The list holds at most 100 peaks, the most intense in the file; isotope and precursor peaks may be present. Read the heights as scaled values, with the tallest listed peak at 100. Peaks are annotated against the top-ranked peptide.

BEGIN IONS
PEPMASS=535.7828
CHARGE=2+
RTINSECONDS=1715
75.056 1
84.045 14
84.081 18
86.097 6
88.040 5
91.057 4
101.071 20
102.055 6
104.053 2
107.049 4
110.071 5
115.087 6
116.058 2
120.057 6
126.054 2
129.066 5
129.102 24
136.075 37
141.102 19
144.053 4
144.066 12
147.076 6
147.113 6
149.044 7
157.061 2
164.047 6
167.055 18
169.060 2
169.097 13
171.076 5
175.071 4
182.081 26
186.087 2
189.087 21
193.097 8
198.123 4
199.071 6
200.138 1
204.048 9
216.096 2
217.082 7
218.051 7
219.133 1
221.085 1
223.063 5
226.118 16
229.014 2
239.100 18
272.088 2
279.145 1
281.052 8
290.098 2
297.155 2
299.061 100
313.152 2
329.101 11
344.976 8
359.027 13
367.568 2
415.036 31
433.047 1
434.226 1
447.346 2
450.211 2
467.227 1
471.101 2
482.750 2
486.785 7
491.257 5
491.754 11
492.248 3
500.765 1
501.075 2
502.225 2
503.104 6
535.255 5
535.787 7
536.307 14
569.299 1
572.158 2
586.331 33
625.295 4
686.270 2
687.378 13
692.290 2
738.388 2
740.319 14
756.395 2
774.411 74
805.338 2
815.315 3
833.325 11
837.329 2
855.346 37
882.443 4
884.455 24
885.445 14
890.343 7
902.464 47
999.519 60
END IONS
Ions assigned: 219.133: y_2 | 586.331: y_5 | 687.378: y_6 | 774.411: y_7 | 902.464: y_8 | 999.519: y_9 | 169.097: b_2 | 297.155: b_3 | 738.388: b_7 | 569.299: y_5-NH3 | 756.395: y_7-H2O | 884.455: y_8-H2O | 885.445: y_8-NH3 | 491.257: y_9-H2O++ | 491.754: y_9-NH3++ | 279.145: b_3-H2O | 467.227: b_5-H2O | 141.102: a_2 | 313.152: internal-PQS | 84.045: imm(Q-NH3) | 101.071: imm(Q)
Candidate peptides:
* APQSTPRNTV | secure, 99%
Elemental formula: C44H75N15O16; Explained intensity: 35%; Cleavages seen: 7 of 9; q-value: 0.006; Source protein: Eukaryotic translation initiation factor 2A (EIF2A, Q9BY44); Protein positions: 514-523; Species: Homo sapiens; Neutral mass: 1069.551 Da
Apparently also in the isolation window: DTDDRTEGY, 2+, precursor 536.22. Ions: 182.081: y_1 | 217.082: b_2 | 239.100: y_2 | 625.295: y_5 | 740.319: y_6 | 833.325: b_7 | 855.346: y_7 | 890.343: b_8

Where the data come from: In terms of species, the sample is from Homo sapiens. Recorded for this sample: extract: MHC class I immunoprecipitated peptides. Which protease was used? None; the peptides were measured undigested. Instrument of acquisition: orbitrap.